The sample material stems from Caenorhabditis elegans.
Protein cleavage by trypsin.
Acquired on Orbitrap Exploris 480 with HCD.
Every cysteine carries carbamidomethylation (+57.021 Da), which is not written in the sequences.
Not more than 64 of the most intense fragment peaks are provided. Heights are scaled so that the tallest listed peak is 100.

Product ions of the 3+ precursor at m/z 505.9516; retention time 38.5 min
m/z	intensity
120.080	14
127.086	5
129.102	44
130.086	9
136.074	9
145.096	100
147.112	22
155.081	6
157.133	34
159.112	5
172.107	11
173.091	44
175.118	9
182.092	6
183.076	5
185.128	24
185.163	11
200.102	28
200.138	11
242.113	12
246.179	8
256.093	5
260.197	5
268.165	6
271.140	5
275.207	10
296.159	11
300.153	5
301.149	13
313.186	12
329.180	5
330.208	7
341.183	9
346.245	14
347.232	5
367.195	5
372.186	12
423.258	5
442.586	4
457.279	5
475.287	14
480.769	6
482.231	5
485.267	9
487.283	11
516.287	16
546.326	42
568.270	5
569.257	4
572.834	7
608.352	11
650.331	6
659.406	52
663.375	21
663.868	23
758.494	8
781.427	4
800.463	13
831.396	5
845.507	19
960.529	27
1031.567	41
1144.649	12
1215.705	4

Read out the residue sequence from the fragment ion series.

The precursor is at m/z 505.9516, its charge is 3+, and its neutral mass is 1514.833 Da.

Here is the y series, read from the C-terminus and starting from water plus a proton (19.018):
y1 147.112: +128.094 = K
y2 275.207: +128.095 = K
y3 346.245: +71.038 = A
y4 475.287: +129.042 = E
y5 546.326: +71.039 = A
y6 659.406: +113.080 = L/I
y8 845.507: +186.101 = a gap (could be S + V, in either order)
y9 960.529: +115.022 = D
y10 1031.567: +71.038 = A
y11 1144.649: +113.082 = L/I
y12 1215.705: +71.056 = A
Taking the last y ion from MH+ leaves 300.14 = a gap (could be H + Y, or N + W, in either order)

In the b series, reading runs from the N-terminus and begins at a proton (1.007):
b2 173.091: +172.084 = a gap (could be A + T, in either order)
b3 301.149: +128.058 = Q
b4 372.186: +71.037 = A
b5 485.267: +113.081 = L/I

Putting the steps together: <gap 172.084>QALAD<gap 186.101>LAEAKK. This is not a full sequence. I and L are not distinguished.

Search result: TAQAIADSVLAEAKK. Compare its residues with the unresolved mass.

172.084: TA, 172.085 by calculation
186.101: SV, 186.100 by calculation
Total: 1514.830 Da calculated, 1514.833 Da from the precursor.

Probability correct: 99%
Fragment annotation: 129.102 [y1-H2O], 130.086 [y1-NH3], 145.096 [a2], 147.112 [y1], 155.081 [b2-H2O], 157.133 [int. AI-CO], 172.107 [int. AQ-CO], 173.091 [b2], 185.128 [int. AI], 200.102 [int. AQ], 200.138 [int. AK], 271.140 [int. AQA], 275.207 [y2], 300.153 [int. IAD], 301.149 [b3], 313.186 [int. QAI], 329.180 [int. EAK], 330.208 [y6++], 346.245 [y3], 372.186 [b4], 423.258 [y8++], 457.279 [y4-H2O], 475.287 [y4], 480.769 [y9++], 485.267 [b5], 516.287 [y10++], 546.326 [y5], 572.834 [y11++], 608.352 [y12++], 659.406 [y6], 663.375 [y13-H2O++], 663.868 [y13-NH3++], 845.507 [y8], 960.529 [y9], 1031.567 [y10], 1144.649 [y11], 1215.705 [y12]